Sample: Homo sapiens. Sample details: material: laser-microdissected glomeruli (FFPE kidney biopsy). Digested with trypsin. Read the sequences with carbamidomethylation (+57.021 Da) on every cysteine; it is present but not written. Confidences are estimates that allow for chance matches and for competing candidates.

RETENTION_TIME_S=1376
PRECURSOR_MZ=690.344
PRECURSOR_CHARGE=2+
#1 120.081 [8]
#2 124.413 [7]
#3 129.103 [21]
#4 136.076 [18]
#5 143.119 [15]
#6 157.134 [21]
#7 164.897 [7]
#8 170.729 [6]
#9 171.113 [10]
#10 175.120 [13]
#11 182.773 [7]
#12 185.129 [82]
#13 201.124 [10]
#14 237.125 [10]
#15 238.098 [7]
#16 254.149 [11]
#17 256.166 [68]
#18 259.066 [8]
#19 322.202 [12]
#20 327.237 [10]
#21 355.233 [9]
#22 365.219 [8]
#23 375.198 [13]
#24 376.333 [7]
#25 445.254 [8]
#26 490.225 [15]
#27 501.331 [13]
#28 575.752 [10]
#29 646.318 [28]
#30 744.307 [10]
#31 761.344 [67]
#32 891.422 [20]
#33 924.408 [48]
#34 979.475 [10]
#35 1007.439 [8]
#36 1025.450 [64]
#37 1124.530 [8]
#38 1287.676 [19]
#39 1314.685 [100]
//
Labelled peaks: 375.20 y3 +NNK, 490.23 y4 +D, 646.32 y6 +GV, 761.34 y7 +N[Deamidated], 924.41 y8 +Y, 1025.45 y9 +T, 1124.53 y10 +V, 185.13 b2 +LA, 256.17 b3 +A, 355.23 b4 +V, 129.10 y1-H2O, 744.31 y7-NH3, 1007.44 y9-H2O, 157.13 a2, 327.24 a4, 143.12 internal-AV-CO, 171.11 internal-AV, 201.12 internal-VT, 136.08 Y immonium
Candidates:
1. LAAVTYN[Deamidated]GVDNNK, very strong, 99%
Calculated mass: 1378.6729 Da
Matched intensity: 64%
Bonds covered: 8 of 12
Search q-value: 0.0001
Observed mass: 1378.673 Da
Residues the ladder does not order: L1-A2, G8-V9, N11-K13